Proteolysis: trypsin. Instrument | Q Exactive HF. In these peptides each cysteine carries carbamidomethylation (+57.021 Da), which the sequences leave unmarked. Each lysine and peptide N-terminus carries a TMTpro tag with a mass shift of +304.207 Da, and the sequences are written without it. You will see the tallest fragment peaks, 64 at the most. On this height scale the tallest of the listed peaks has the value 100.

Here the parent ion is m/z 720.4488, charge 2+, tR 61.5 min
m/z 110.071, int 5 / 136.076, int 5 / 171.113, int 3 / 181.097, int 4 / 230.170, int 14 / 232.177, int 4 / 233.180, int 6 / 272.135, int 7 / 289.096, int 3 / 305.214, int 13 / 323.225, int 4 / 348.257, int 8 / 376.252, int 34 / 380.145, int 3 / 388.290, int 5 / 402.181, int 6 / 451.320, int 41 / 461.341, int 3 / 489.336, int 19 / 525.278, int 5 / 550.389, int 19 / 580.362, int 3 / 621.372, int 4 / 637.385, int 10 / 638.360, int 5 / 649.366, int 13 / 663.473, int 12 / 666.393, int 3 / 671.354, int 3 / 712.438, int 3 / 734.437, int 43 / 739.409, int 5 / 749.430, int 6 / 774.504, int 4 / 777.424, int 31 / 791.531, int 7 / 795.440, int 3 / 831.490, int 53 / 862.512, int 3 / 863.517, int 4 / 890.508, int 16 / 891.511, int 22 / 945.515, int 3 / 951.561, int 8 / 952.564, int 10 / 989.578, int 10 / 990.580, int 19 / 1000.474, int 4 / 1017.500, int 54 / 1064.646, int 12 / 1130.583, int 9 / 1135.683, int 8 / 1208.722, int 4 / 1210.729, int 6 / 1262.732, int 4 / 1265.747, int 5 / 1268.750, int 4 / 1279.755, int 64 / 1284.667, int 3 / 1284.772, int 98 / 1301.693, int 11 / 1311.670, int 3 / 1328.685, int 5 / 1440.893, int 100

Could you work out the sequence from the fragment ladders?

Precursor m/z = 720.4488, charge = 2+, neutral mass = 1438.883 Da.

y ions: C-terminus first, starting mass water plus a proton (19.018):
y1 451.320: +432.302 = K(+304.21)
y2 550.389: +99.069 = V
y3 663.473: +113.084 = L/I
y4 791.531: +128.058 = Q
y5 951.561: +160.030 = C(+57.02)
y6 1064.646: +113.085 = L/I
MH+ - last y ion: 375.24 = A with the terminal +304.21

Stepping through the b ions from the N-terminus, beginning from a proton (1.007):
b1 376.252: +375.245 = A with the terminal +304.21
b2 489.336: +113.084 = L/I
b3 649.366: +160.030 = C(+57.02)
b4 777.424: +128.058 = Q
b5 890.508: +113.084 = L/I
b6 989.578: +99.070 = V
Mass difference, last b ion to MH+ minus H2O: 432.30 = K(+304.21)

It matches AICQLVK, which is 1438.883 Da by calculation. The masses do not tell L from I, so that choice is not read from the ladders.

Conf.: very strong
Annotated peaks: 305.214 whole tag, 348.257 a1, 376.252 b1, 402.181 int(ICQ), 451.320 y1, 461.341 a2, 489.336 b2, 550.389 y2, 621.372 a3, 649.366 b3, 663.473 y3, 749.430 a4, 774.504 y4-NH3, 777.424 b4, 791.531 y4, 862.512 a5, 890.508 b5, 951.561 y5, 989.578 b6, 1064.646 y6